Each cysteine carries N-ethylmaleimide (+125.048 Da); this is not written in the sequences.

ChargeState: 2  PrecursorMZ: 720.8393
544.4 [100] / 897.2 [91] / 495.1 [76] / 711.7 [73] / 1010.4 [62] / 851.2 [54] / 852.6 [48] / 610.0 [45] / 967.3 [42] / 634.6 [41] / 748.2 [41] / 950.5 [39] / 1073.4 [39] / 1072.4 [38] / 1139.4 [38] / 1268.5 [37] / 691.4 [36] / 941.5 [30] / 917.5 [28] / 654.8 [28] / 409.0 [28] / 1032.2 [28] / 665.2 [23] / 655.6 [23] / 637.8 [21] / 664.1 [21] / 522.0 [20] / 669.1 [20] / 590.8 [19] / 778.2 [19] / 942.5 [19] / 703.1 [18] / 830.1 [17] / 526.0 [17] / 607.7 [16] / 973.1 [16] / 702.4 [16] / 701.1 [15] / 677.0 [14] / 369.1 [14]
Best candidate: TAEEICFLDFK
Est. probability: 99%
Close rivals: none
Modified residues: only the fixed ones
Monoisotopic mass: 1439.6643 Da
Precursor error: -0.2 ppm
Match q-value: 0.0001
Observed mass: 1439.664 Da
Order not fixed by the main ion series: T1-A2, D9-K11
Ions assigned: 409.0 y3+; 522.0 y4+; 669.1 y5+; 897.2 y6+; 1010.4 y7+; 1139.4 y8+; 1268.5 y9+; 634.6 y9++; 544.4 b5+; 1032.2 b8+; 526.0 b5-H2O+; 711.7 precursor-H2O++

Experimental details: Digestion was done with trypsin. Spectra were acquired by CID fragmentation; the instrument was Orbitrap Fusion Lumos. Fragment tolerance: 0.5 m/z.